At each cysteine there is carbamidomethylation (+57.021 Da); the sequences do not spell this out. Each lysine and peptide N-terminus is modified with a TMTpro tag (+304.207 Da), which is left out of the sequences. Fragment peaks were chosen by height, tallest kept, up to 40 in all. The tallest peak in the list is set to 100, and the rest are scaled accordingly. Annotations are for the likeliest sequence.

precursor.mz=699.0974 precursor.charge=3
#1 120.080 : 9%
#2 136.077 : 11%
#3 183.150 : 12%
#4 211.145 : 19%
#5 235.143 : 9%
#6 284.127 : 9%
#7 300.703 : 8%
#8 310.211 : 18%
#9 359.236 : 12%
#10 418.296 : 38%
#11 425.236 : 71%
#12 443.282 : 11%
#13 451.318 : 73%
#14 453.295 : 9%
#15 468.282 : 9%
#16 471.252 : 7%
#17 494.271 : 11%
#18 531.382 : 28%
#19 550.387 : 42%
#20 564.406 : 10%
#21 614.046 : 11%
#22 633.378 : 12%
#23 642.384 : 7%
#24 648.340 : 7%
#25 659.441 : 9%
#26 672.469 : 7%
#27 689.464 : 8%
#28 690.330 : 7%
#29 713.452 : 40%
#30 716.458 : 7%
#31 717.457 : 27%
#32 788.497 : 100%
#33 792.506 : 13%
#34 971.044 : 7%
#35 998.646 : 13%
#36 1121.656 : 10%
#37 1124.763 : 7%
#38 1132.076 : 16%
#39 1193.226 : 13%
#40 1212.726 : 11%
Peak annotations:
451.318 y1
550.387 y2
713.452 y3
418.296 b1
531.382 b2
717.457 b3
788.497 b4
998.646 b6
1212.726 b8
689.464 a3
183.150 int(PL-CO)
211.145 int(PL)
310.211 int(PLV)
425.236 int(PLVD)
136.077 imm Y
Candidates: {"LLWAPLVDAVYVK": 0.99}
Mods: only the fixed ones
Formula: C90[13C]14H165N17[15N]4O23
Theoretical neutral mass: 2094.2738 Da
Error: -1.6 ppm
Explained intensity: 68%
Bond coverage: 9 of 12
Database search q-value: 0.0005
Source protein: Acetyl-coenzyme A transporter 1 (SLC33A1, O00400)
Protein positions: 123-135
Protein's organism: Homo sapiens

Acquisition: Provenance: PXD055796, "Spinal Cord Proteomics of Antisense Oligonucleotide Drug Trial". Species: Homo sapiens. The sample: run type: fraction series; material: spinal cord tissue; extract: high-pH reversed-phase peptide fraction; fraction: 49. Peptides were generated by digestion with trypsin. MS2 spectra: HCD, acquired on Orbitrap Astral.